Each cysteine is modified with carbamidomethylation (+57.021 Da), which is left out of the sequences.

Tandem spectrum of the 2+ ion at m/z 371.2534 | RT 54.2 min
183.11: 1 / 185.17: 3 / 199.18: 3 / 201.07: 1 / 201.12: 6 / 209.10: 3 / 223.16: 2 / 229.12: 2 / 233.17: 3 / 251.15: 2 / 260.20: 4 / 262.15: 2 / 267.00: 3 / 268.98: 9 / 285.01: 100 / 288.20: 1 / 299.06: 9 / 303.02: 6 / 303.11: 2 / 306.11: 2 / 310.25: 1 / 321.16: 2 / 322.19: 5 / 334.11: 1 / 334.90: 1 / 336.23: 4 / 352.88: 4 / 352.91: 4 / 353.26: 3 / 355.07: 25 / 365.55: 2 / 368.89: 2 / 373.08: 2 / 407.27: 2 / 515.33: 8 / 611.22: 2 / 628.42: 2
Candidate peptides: {"LLGLGLR": 0.55}
Peaks accounted for: 199.18: a2; 288.20: y2; 515.33: y5; 628.42: y6

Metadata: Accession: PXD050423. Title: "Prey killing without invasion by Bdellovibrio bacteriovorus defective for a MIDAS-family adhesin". The sample: organism: Escherichia coli prey with Bdellovibrio bacteriovorus predator; strain: B. bacteriovorus HD100 Δbd0875 on E. coli S17-1; material: empty bdelloplasts enriched by Percoll gradient; genotype: predator deletion of bd0875 (MIDAS adhesin). Protease for the digest: trypsin. Instrument: Q Exactive; fragmentation: HCD.